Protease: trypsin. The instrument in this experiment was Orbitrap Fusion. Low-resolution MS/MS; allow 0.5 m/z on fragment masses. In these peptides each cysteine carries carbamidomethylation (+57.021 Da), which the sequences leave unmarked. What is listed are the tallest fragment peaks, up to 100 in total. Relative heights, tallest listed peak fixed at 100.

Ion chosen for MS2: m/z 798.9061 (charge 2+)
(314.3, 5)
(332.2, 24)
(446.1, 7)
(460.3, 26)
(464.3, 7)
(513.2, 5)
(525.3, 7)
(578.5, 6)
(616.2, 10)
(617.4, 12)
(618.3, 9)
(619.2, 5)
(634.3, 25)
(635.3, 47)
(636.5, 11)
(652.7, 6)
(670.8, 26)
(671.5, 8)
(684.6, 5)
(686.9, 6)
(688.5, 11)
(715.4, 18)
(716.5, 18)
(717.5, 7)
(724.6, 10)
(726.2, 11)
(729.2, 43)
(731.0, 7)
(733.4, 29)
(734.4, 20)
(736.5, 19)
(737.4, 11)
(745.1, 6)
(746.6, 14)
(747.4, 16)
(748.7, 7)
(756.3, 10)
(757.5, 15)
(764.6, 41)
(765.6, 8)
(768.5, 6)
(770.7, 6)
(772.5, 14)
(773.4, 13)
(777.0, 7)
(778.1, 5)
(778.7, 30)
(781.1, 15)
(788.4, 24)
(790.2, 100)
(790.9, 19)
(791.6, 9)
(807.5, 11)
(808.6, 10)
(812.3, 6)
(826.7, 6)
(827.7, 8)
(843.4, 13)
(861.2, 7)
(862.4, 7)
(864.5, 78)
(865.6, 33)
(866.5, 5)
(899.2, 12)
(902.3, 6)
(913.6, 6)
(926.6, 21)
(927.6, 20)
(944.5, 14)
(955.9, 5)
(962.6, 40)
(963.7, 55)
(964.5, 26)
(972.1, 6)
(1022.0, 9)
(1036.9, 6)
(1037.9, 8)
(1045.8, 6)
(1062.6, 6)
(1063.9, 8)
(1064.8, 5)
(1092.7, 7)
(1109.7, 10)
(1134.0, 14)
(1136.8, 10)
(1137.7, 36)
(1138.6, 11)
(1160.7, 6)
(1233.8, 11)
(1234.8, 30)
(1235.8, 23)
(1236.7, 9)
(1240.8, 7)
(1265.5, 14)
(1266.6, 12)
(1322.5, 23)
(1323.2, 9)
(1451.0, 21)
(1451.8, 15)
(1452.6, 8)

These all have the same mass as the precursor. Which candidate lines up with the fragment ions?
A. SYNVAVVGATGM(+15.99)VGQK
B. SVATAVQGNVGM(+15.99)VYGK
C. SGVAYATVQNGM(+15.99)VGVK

A, peptide SYNVAVVGATGM(+15.99)VGQK. Matched b and y ions: 18 for A, 3 for B and 3 for C.

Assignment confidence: very strong
Fragment ions: 332.2 (y(3)), 464.3 (b(4)), 578.5 (y(5)), 617.4 (b(6)-NH3 or y(6)-H2O), 634.3 (b(6)), 635.3 (y(6)), 636.5 (y(6) 13C), 715.4 (b(7)-H2O), 733.4 (b(7)), 736.5 (y(7)), 737.4 (y(7) 13C), 772.5 (b(8)-H2O), 790.2 (precursor-H2O²⁺), 807.5 (y(8)), 843.4 (b(9)-H2O), 864.5 (y(9)), 865.6 (y(9) 13C), 944.5 (b(10)-H2O), 962.6 (b(10)), 963.7 (y(10)), 964.5 (y(10) 13C), 1062.6 (y(11)), 1265.5 (b(13)), 1266.6 (b(13) 13C), 1322.5 (b(14))